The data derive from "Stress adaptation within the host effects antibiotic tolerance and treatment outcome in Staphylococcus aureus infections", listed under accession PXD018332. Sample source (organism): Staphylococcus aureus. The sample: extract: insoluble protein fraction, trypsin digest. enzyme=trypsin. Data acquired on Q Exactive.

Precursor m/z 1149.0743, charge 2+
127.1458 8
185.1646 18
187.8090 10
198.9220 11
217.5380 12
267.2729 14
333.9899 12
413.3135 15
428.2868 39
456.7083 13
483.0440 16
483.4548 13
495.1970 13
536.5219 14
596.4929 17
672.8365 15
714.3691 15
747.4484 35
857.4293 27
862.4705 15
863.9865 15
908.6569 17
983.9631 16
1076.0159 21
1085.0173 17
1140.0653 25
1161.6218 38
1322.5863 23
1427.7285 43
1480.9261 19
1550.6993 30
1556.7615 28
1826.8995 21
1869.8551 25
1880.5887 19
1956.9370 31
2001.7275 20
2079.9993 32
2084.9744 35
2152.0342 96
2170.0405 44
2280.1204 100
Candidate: LVEENGVEHEGELDRYPLAK, confident
Formula: C100H157N27O35
Error: +0.2 ppm
Explained intensity: 44%
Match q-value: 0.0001
Protein: DNA-directed RNA polymerase subunit beta (rpoB, Q932F8)
Order not fixed by the main ion series: L1-V2, N5-V7, H9-E10, G11-E12, R15-Y16
Fragment annotation: a2 (185.1646) | y4 (428.2868) | y12++ (714.3691) | y6 (747.4484) | y7 (862.4705) | b17++ (983.9631) | b19++ (1076.0159) | precursor-H2O++ (1140.0653) | y10 (1161.6218) | b12 (1322.5863) | y12 (1427.7285) | b14 (1550.6993) | y13 (1556.7615) | y16 (1826.8995) | b16 (1869.8551) | b18 (2079.9993) | y18 (2084.9744)